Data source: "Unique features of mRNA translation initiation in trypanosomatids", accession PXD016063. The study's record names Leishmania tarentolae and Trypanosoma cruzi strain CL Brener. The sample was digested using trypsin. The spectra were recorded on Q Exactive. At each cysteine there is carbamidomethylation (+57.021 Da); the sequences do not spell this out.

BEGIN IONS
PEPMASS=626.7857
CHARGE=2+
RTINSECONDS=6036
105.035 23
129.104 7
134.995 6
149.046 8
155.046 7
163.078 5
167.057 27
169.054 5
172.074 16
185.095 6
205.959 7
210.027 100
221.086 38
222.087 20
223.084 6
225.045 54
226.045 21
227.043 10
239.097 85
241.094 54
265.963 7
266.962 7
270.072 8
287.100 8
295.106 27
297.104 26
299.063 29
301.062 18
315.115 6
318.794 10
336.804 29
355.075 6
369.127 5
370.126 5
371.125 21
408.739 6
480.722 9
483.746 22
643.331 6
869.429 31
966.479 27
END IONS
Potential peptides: {"GNDPPEWFYK": "90%"}
Modifications: none
Molecular formula: C60H77N13O17
Bonds covered: 4 of 9
Taxon: Trypanosoma cruzi
Order not shown by the fragments: G1-N2, P5-E6, W7-K10
Matched peaks:
| m/z | ion |
|---|---|
| 643.331 | y4 |
| 869.429 | y6 +PE |
| 966.479 | y7 +P |
| 483.746 | y7 2+ |
| 172.074 | b2 +GN |
| 287.100 | b3 +D |
| 129.104 | y1-H2O |
| 155.046 | b2-NH3 |
| 270.072 | b3-NH3 |